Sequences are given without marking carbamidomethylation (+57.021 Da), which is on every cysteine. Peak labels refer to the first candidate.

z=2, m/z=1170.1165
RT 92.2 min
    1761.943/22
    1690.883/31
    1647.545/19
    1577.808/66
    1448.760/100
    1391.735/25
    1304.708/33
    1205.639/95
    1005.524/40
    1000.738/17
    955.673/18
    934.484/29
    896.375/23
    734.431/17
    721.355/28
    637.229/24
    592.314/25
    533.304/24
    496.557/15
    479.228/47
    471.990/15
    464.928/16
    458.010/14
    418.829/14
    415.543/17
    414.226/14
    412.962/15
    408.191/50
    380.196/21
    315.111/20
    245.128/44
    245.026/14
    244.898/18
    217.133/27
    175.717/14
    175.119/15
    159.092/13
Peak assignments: y1 = 175.119 | y8 = 934.484 | y9 = 1005.524 | y11 = 1205.639 | y12 = 1304.708 | y13 = 1391.735 | y14 = 1448.760 | y15 = 1577.808 | y16 = 1690.883 | PF-CO internal = 217.133 | PF internal = 245.128 | PFY internal = 408.191 | PFYA internal = 479.228 | PFYAL internal = 592.314 | PFYALE internal = 721.355 | imm. W = 159.092
Candidates:
1. AVPFYALEGSVSIAGAAFNWLR: 0.90
Modified residues: none | Elemental formula: C111H163N27O29 | Calculated mass: 2338.2110 Da | Mass error: +3.2 ppm | Bonds covered: 9 of 21 | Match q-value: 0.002

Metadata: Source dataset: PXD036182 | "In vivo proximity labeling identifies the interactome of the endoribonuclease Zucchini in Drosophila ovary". Taxon: Drosophila melanogaster. Recorded for this sample: material: ovary; genotype: transgenic Zucchini-TurboID; treatment: bait: Zucchini-TurboID; extract: streptavidin-enriched biotinylated peptides. The digesting enzyme was trypsin. MS2 spectra: HCD, acquired on Orbitrap Eclipse.